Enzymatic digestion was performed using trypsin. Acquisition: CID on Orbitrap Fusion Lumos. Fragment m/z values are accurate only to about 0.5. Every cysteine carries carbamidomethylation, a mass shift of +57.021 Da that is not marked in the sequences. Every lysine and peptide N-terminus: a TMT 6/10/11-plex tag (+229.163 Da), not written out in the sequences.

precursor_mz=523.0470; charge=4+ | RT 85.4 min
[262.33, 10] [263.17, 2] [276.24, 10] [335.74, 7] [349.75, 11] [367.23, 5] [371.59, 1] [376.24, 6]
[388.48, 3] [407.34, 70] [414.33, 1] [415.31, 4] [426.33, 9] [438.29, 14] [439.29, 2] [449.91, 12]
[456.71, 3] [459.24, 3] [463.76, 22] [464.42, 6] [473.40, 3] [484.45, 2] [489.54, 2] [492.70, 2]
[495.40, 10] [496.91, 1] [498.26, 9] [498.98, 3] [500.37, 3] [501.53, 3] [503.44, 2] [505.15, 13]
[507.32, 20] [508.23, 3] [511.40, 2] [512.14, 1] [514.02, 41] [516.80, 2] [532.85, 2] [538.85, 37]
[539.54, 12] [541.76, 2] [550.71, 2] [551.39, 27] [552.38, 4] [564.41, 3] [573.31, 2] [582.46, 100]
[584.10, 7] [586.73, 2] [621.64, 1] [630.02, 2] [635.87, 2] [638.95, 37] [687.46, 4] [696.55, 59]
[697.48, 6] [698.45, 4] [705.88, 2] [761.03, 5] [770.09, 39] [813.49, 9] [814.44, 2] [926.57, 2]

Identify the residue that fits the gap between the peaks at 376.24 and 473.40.
Measured gap 97.16 versus residue mass 97.05: a match to proline (P).

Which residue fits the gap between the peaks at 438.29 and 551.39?
A residue mass of 113.08, that of leucine or isoleucine (L/I), matches the observed gap of 113.10.

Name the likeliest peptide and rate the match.
HALFDLSSCSLRPK
Probability: 99%
Lower-ranked matches: none close

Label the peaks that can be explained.
b3^2 = 276.24, b4^2 = 349.75, b1 = 367.23, y1 = 376.24, b5^2 = 407.34, y9^3 = 426.33, b2 = 438.29, b2 13C = 439.29, b6^2 = 463.76, y2 = 473.40, y6^2 = 495.40, b7-18^2 = 498.26, b7^2 = 507.32, y11^3 = 514.02, y7^2 = 538.85, b3 = 551.39, b3 13C = 552.38, y8^2 = 582.46, y9^2 = 638.95, y10^2 = 696.55, y11^2 = 770.09, b5 = 813.49, b5 13C = 814.44

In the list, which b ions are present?
b1, b2, b3, b4, b5, b6 and b7.

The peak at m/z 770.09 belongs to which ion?
The ion at m/z 770.09 is y11^2, corresponding to the last 11 residues (FDLSSCSLRPK), charge 2+.

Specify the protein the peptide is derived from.
Zinc finger protein 839 (ZNF839, A8K0R7), residues 182 to 195.